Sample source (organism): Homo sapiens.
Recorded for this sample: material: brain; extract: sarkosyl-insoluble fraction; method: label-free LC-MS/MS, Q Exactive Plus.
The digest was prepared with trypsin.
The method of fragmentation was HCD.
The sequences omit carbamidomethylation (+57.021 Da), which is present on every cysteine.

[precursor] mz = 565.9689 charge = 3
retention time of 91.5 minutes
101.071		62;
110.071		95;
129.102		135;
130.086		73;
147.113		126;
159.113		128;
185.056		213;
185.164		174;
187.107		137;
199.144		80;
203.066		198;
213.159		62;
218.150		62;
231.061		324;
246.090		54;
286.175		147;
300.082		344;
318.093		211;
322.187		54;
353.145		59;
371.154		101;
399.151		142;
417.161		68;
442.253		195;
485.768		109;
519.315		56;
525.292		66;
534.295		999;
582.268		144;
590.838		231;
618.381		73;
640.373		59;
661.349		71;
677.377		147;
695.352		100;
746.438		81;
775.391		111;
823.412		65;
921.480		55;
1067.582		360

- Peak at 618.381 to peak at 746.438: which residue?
  The gap equals 128.057 and corresponds to glutamine (Q), which has a residue mass of 128.059.

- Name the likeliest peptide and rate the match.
  * DDSVVIPSHQVSTLAK (confidence 99%)

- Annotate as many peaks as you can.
  y1 at 147.113; y2 at 218.150; y5 at 519.315; y6 at 618.381; y7 at 746.438; y8^2 at 442.253; y9^2 at 485.768; y10 at 1067.582; y10^2 at 534.295; y11^2 at 590.838; y12^2 at 640.373; b2 at 231.061; b3 at 318.093; b4 at 417.161; b15^2 at 775.391; y1-H2O at 129.102; y1-NH3 at 130.086; y10-H2O^2 at 525.292; b3-H2O at 300.082; b4-H2O at 399.151; a2 at 203.066; int. SV-CO at 159.113; int. VI-CO at 185.164; int. SV at 187.107; int. VV at 199.144; int. VI at 213.159; int. SVV at 286.175; immonium Q at 101.071; immonium H at 110.071

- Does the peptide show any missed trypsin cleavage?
  Zero missed sites.

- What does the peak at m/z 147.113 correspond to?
  The peak at m/z 147.113 comes from y1, that is, the last residue (K), charge 1+.

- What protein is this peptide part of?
  Ankyrin-2 (ANK2, Q01484), residues 923 to 938.